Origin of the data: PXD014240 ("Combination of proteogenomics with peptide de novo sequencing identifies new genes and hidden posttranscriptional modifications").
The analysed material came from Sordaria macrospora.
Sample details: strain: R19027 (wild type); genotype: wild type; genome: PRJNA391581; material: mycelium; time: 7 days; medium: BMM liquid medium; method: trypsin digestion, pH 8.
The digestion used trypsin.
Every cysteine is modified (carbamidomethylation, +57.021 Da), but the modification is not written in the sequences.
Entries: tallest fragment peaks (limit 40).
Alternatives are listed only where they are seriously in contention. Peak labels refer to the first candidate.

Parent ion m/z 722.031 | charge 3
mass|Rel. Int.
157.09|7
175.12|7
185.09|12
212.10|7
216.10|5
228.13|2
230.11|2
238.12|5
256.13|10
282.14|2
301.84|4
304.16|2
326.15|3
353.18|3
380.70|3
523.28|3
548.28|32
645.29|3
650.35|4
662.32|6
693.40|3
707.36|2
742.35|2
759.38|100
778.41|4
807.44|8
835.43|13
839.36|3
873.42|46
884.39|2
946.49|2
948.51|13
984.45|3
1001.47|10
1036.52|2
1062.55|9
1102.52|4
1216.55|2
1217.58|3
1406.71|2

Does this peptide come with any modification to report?
No, none.

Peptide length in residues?
Residue count: 21.

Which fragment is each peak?
y1 = 175.12; y2 = 304.16; y4 = 548.28; y5 = 662.32; y6 = 759.38; y7 = 873.42; y8 = 1001.47; y9 = 1102.52; y10 = 1216.55; b2 = 185.09; b3 = 256.13; b4 = 353.18; b7 = 650.35; b8 = 707.36; b9 = 778.41; b10 = 835.43; b11 = 948.51; b12 = 1062.55; y5-NH3 = 645.29; y6-NH3 = 742.35; y8-NH3 = 984.45; y18-NH3++ = 946.49; b3-H2O = 238.12; a2 = 157.09; a3 = 228.13; a10 = 807.44; int(NP) = 212.10; int(NT) = 216.10; int(TQ) = 230.11; int(PPS) = 282.14; int(NPN) = 326.15; int(PPSLGA) = 523.28

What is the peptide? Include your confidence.
SPAPPSLGAGLNTQNPNPFER [confident]

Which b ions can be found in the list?
b2, b3, b4, b7, b8, b9, b10, b11 and b12.

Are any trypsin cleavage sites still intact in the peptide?
The peptide contains none.

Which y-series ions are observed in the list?
y1, y2, y4, y5, y6, y7, y8, y9 and y10.

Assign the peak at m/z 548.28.
m/z 548.28, ion y4, the last 4 residues (PFER), charge 1+.